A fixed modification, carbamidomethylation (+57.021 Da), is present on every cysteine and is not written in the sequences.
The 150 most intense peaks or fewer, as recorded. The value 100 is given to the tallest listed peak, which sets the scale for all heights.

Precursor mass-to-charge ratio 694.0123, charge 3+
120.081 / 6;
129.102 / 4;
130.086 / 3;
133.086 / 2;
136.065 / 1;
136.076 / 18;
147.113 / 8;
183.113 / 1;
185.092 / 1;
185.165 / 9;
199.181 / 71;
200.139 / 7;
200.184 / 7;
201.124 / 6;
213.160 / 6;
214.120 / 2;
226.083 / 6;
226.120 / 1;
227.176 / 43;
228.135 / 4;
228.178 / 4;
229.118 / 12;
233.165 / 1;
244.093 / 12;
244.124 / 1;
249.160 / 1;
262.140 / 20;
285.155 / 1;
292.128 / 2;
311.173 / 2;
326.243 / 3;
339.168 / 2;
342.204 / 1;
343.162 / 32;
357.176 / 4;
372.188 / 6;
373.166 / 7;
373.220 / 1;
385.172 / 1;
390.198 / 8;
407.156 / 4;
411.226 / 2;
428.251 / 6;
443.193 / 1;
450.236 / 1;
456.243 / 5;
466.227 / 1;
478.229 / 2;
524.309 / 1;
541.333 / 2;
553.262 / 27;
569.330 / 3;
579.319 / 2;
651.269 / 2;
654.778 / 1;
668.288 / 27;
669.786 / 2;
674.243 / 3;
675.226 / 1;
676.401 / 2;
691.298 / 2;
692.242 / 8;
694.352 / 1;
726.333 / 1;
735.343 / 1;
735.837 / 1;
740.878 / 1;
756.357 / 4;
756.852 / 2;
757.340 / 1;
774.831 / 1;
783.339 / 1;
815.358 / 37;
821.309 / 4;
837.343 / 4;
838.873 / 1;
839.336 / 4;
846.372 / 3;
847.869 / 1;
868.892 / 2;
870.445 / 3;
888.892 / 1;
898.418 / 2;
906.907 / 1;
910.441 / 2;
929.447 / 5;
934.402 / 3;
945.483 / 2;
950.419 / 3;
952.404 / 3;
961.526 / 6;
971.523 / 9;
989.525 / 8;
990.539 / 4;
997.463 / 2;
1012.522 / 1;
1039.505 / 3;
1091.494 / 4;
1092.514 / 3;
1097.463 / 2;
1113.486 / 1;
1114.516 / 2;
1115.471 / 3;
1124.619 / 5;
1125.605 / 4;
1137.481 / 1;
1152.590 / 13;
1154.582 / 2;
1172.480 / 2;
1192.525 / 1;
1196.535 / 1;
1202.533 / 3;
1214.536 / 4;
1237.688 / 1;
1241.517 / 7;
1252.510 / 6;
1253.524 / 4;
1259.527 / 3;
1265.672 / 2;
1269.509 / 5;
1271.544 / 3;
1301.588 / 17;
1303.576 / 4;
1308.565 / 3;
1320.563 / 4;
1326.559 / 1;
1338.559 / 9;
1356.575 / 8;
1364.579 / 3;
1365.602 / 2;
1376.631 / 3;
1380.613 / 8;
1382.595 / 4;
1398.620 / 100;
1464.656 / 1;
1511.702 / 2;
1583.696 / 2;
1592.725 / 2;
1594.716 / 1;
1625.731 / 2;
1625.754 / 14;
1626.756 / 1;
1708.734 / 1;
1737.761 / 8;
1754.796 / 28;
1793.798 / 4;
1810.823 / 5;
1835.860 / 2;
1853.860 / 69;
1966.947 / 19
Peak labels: nothing assigned
Plausible peptides: none found

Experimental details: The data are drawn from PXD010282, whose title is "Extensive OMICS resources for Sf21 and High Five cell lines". The study's record names Spodoptera frugiperda and Trichoplusia ni. Recorded for this sample: strain: High Five; material: cells; extract: tryptic peptides, high pH reversed-phase prefractionated; method: MaxQuant Andromeda peak list, HCD FTMS. Digestion protease: trypsin. The peak lists were processed by MaxQuant, which moves fragments of known charge to their 1+ m/z.